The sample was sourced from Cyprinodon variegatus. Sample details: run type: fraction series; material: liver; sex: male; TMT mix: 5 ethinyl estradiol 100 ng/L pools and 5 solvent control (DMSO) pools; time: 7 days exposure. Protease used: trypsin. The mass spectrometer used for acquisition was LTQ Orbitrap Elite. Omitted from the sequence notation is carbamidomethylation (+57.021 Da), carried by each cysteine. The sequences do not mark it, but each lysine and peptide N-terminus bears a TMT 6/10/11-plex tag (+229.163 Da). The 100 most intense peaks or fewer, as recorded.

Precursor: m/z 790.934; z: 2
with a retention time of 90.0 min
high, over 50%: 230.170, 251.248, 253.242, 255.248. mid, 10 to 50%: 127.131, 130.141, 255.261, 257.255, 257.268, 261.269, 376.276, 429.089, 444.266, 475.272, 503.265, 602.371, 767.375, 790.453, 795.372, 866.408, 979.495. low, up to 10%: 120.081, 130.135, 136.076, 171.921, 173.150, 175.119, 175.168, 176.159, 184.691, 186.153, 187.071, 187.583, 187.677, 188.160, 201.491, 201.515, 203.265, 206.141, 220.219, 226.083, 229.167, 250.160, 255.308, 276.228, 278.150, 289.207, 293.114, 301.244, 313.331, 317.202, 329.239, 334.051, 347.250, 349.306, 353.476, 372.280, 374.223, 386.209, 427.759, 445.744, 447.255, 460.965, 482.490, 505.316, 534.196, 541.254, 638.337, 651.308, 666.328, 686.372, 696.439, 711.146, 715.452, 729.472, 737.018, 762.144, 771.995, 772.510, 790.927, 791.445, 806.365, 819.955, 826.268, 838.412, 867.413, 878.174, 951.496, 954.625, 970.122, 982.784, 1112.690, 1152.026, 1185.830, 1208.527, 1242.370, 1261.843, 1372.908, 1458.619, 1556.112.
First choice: SGEYEALPEK, probability 99%
PTMs: only the fixed ones; Chemical formula: C65[13C]8H115N13[15N]2O23; Calculated mass: 1579.8499 Da; Explained intensity: 37%; From protein: Formimidoyltransferase-cyclodeaminase (A0A3Q2GP33); Location: 143-152; Measured neutral mass: 1579.853 Da
Ion assignments:
- whole tag, 230.170
- y3, 602.371
- b6, 866.408
- b5, 795.372
- tag reporter, 127.131
- a5, 767.375
- b7, 979.495
- y1, 376.276
- tag reporter, 130.141
- b3, 503.265
- a3, 475.272
- b4, 666.328
- parent 2+, 790.927
- a4, 638.337
- tag reporter, 130.135
- a7, 951.496
- y2, 505.316
- y4, 715.452
- b1, 317.202
- a6, 838.412
- a1, 289.207
- immonium Y, 136.076
- b2, 374.223
- b6 isotope, 867.413